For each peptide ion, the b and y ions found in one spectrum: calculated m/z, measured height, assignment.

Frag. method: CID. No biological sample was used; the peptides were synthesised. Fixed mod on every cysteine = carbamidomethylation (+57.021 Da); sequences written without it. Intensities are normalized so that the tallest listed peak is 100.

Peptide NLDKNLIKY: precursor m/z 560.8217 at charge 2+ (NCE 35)
811.467 : 100.0 "b7+" | 310.176 : 36.7 "y2+" | 893.509 : 34.3 "y7+" | 698.383 : 16.4 "b6+" | 778.482 : 15.4 "y6+" | 228.134 : 10.8 "b2+"
503.800 : 9.4 "y8++" | 650.387 : 8.1 "y5+" | 470.285 : 7.3 "b8++" | 447.258 : 6.7 "y7++" | 423.260 : 5.5 "y3+" | 293.153 : 5.3 "b5++"
939.562 : 4.9 "b8+" | 585.299 : 4.5 "b5+" | 343.161 : 4.2 "b3+" | 182.081 : 3.3 "y1+" | 471.256 : 3.0 "b4+" | 536.344 : 2.5 "y4+"
389.745 : 1.7 "y6++" | 349.695 : 0.7 "b6++" | 1006.593 : 0.5 "y8+" | 406.237 : 0.2 "b7++" | 236.132 : 0.1 "b4++"

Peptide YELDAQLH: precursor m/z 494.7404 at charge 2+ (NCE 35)
696.367 : 100.0 "y6+" | 293.113 : 49.2 "b2+" | 583.283 : 24.5 "y5+" | 468.257 : 8.6 "y4+" | 406.197 : 8.1 "b3+" | 825.410 : 4.7 "y7+"
521.224 : 4.5 "b4+" | 397.219 : 2.4 "y3+" | 269.161 : 2.0 "y2+" | 833.404 : 1.5 "b7+" | 592.261 : 1.4 "b5+" | 156.077 : 1.4 "y1+"
348.687 : 1.1 "y6++" | 720.320 : 1.1 "b6+" | 413.209 : 0.4 "y7++" | 292.145 : 0.3 "y5++"

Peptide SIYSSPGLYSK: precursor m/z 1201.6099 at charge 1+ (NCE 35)
664.366 : 100.0 "y6+" | 1001.494 : 28.2 "y9+" | 751.398 : 22.1 "y7+" | 838.430 : 20.1 "y8+" | 805.409 : 5.8 "b8+" | 968.472 : 5.4 "b9+"
567.314 : 4.6 "y5+" | 397.208 : 4.4 "y3+" | 1055.504 : 3.7 "b10+" | 510.292 : 3.3 "y4+" | 692.325 : 2.4 "b7+" | 1114.578 : 0.9 "y10+"
364.187 : 0.8 "b3+" | 538.251 : 0.7 "b5+" | 635.304 : 0.3 "b6+" | 451.219 : 0.1 "b4+"

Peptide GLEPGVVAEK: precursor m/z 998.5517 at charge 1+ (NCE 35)
699.404 : 100.0 "y7+" | 553.298 : 16.2 "b6+" | 852.446 : 14.3 "b9+" | 652.366 : 12.1 "b7+" | 723.404 : 11.8 "b8+" | 446.261 : 10.6 "y4+"
828.446 : 7.0 "y8+" | 347.193 : 4.0 "y3+" | 602.351 : 1.9 "y6+" | 545.329 : 1.6 "y5+" | 454.230 : 1.5 "b5+" | 300.155 : 0.4 "b3+"
397.208 : 0.3 "b4+" | 941.530 : 0.1 "y9+"

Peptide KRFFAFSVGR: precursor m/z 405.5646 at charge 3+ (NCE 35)
418.241 : 100.0 "y4+" | 399.227 : 70.6 "b6++" | 565.309 : 41.7 "y5+" | 331.209 : 39.0 "y3+" | 232.140 : 29.2 "y2+" | 283.158 : 21.3 "y5++"
325.692 : 15.6 "b5++" | 650.377 : 14.8 "b5+" | 543.796 : 14.5 "y9++" | 442.742 : 11.4 "b7++" | 492.277 : 8.0 "b8++" | 175.119 : 7.7 "y1+"
579.340 : 6.7 "b4+" | 290.174 : 5.9 "b4++" | 636.346 : 5.7 "y6+" | 392.211 : 5.7 "y7++" | 209.624 : 5.0 "y4++" | 797.446 : 3.8 "b6+"
432.272 : 3.2 "b3+" | 520.787 : 2.3 "b9++" | 285.203 : 2.1 "b2+" | 166.108 : 1.8 "y3++" | 318.677 : 1.3 "y6++" | 216.640 : 1.2 "b3++"
465.745 : 1.1 "y8++" | 884.478 : 0.4 "b7+" | 783.415 : 0.1 "y7+"

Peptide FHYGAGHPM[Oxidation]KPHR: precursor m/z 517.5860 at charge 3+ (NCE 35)
633.812 : 100.0 "y11++" | 285.135 : 30.0 "b2+" | 391.211 : 18.0 "y6++" | 552.280 : 10.6 "y10++" | 448.198 : 7.7 "b3+" | 770.337 : 5.7 "b7+"
688.819 : 4.6 "b12++" | 781.414 : 2.5 "y6+" | 409.231 : 2.4 "y3+" | 507.716 : 2.4 "b9++" | 702.341 : 2.0 "y12++" | 175.119 : 1.9 "y1+"
269.166 : 1.4 "y4++" | 571.764 : 1.1 "b10++" | 537.326 : 1.0 "y4+" | 385.672 : 0.9 "b7++" | 576.257 : 0.9 "b5+" | 523.769 : 0.8 "y9++"
342.684 : 0.8 "y5++" | 459.740 : 0.6 "y7++" | 684.361 : 0.5 "y5+" | 434.198 : 0.3 "b8++" | 253.113 : 0.2 "b4++" | 312.178 : 0.2 "y2+"
918.473 : 0.1 "y7+" | 1046.531 : 0.1 "y9+" | 975.494 : 0.1 "y8+" | 205.119 : 0.1 "y3++" | 156.593 : 0.1 "y2++"

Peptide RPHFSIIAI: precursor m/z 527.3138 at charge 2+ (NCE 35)
461.767 : 100.0 "b8++" | 426.248 : 25.0 "b7++" | 851.489 : 15.1 "b7+" | 800.466 : 13.4 "y7+" | 254.161 : 12.7 "b2+" | 738.405 : 9.1 "b6+"
922.526 : 6.2 "b8+" | 203.139 : 4.8 "y2+" | 369.706 : 3.6 "b6++" | 449.263 : 3.6 "y8++" | 625.320 : 2.0 "b5+" | 316.223 : 2.0 "y3+"
429.307 : 1.8 "y4+" | 516.339 : 1.5 "y5+" | 538.288 : 1.4 "b4+" | 391.220 : 1.4 "b3+" | 663.408 : 0.7 "y6+" | 313.164 : 0.4 "b5++"
897.519 : 0.1 "y8+"